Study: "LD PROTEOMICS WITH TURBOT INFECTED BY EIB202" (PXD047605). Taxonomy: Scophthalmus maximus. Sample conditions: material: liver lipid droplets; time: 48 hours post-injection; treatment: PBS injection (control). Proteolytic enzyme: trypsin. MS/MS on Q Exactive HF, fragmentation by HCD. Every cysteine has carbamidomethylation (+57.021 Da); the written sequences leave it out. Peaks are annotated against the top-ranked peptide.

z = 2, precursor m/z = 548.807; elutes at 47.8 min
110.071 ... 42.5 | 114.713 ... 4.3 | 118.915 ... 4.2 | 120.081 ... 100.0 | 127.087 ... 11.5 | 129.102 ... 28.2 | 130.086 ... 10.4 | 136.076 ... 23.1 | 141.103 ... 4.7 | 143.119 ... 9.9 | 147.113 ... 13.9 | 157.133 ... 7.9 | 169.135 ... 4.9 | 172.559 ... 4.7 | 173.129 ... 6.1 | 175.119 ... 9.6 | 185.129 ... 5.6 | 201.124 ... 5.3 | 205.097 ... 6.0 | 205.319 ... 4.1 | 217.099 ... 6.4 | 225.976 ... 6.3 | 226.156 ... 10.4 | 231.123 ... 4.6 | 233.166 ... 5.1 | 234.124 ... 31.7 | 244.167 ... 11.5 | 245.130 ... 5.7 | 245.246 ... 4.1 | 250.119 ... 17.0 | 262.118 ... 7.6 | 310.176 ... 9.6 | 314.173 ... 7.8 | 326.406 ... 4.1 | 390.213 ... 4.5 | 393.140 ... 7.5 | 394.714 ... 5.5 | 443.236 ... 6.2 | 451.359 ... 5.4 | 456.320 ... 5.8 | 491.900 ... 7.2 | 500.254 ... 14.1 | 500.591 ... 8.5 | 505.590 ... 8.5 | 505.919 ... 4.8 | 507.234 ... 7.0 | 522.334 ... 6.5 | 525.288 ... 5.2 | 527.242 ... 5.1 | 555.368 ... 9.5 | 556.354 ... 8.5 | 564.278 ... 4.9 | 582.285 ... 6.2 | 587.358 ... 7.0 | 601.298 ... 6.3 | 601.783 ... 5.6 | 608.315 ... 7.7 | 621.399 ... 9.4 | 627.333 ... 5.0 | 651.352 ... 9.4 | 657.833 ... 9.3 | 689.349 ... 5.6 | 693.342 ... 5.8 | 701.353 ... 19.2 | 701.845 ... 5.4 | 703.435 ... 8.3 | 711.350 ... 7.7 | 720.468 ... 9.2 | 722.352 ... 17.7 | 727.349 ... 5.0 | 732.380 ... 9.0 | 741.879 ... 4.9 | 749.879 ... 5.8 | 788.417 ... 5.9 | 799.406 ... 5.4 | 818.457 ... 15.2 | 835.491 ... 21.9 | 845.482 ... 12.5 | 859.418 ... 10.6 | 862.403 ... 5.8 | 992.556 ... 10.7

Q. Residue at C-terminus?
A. Lysine, symbol K.

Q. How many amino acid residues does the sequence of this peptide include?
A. 9 amino acid residues.

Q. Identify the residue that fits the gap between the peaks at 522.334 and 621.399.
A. Here the gap is 99.065, a match for valine (V) with its residue mass of 99.068.

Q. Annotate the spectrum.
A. 147.113 is y1 +K | 310.176 is y2 +Y | 522.334 is y4 +IV | 621.399 is y5 +V | 720.468 is y6 +V | 835.491 is y7 +D | 262.118 is b2 +NF | 129.102 is y1-H2O | 130.086 is y1-NH3 | 703.435 is y6-NH3 | 234.124 is a2 | 314.173 is internal DVV | 120.081 is Imm-F | 136.076 is Imm-Y

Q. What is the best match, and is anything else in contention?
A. NFDVVIVYK, probability 99%

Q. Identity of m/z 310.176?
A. m/z 310.176 is labelled y2, which refers to the last 2 residues (YK), charge 1+.

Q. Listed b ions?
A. b2.

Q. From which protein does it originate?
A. FACT complex subunit (SMAX5B_019756, A0A2U9AZW5), residues 855 to 863; the same sequence is also encoded elsewhere (other genes: 2).